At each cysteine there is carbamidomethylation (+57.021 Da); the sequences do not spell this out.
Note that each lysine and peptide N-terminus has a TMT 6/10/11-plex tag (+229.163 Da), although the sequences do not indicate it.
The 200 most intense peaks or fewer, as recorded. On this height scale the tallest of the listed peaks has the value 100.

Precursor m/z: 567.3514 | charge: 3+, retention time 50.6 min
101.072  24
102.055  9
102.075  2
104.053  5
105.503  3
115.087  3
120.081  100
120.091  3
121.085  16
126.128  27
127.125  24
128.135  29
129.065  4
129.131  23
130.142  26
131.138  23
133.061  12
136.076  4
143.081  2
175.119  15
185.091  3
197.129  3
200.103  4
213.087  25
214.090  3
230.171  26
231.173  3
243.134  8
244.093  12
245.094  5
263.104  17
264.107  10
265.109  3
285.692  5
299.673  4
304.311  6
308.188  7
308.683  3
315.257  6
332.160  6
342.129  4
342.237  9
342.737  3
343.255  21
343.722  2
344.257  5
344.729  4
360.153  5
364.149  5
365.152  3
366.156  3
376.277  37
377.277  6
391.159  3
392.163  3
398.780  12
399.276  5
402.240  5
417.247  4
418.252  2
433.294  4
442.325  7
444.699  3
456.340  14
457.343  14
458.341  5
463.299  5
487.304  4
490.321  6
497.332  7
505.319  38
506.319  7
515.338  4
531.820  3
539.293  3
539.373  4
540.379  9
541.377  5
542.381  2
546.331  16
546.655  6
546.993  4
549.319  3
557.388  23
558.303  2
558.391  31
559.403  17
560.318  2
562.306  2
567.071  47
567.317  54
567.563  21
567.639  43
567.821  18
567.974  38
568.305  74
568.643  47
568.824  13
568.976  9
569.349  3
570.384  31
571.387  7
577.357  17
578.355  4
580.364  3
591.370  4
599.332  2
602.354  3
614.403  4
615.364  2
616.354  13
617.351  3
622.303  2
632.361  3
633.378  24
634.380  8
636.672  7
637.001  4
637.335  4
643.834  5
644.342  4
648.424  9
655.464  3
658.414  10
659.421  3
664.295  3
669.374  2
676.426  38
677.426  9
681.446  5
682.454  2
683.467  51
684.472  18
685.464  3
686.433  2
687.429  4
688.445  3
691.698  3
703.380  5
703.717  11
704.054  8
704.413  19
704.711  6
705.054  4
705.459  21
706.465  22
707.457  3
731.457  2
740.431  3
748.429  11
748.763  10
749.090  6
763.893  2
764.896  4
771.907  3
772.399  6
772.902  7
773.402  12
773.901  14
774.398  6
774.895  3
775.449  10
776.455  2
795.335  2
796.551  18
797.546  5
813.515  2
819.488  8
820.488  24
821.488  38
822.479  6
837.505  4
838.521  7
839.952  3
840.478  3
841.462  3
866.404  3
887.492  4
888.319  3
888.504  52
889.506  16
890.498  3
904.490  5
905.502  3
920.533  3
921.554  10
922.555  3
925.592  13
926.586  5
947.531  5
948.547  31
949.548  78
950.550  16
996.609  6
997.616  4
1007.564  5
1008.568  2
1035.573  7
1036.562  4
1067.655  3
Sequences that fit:
1. LVQLLEAAQEK: very high, 99%
Error: +2.2 ppm; Intensity explained: 26%; Bonds covered: 10 of 10; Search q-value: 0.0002; Protein: Periplakin (Ppl, A6K4P2); Precursor neutral mass: 1699.032 Da
Fragment assignments:
ion	m/z
imm. Q	101.07
imm. E	102.06
imm. Q iso1	102.08
reporter	126.13
reporter	127.13
reporter	128.14
reporter	129.13
reporter	130.14
reporter	131.14
cleaved tag	230.17
cleaved tag iso1	231.17
y3-H2O++	308.19
y3-NH3++	308.68
a1	315.26
b1	343.26
b1 iso1	344.26
y1	376.28
y1 iso1	377.28
b2	442.33
y2-H2O	487.30
y2	505.32
y2 iso1	506.32
b3	570.38
b3 iso1	571.39
y3-H2O	615.36
y3-NH3	616.35
y3	633.38
y3 iso1	634.38
b4	683.47
b4 iso1	684.47
y4	704.41
y5	775.45
y5 iso1	776.46
b5	796.55
y6	904.49
b6	925.59

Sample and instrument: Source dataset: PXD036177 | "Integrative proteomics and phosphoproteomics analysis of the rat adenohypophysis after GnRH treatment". Organism(s): Rattus norvegicus. Conditions of this sample: material: adenohypophysis; multiplexed conditions: negative control and GnRH (gonadorelin) treated. Enzymatic digestion was performed using trypsin. Acquired on Q Exactive HF with HCD.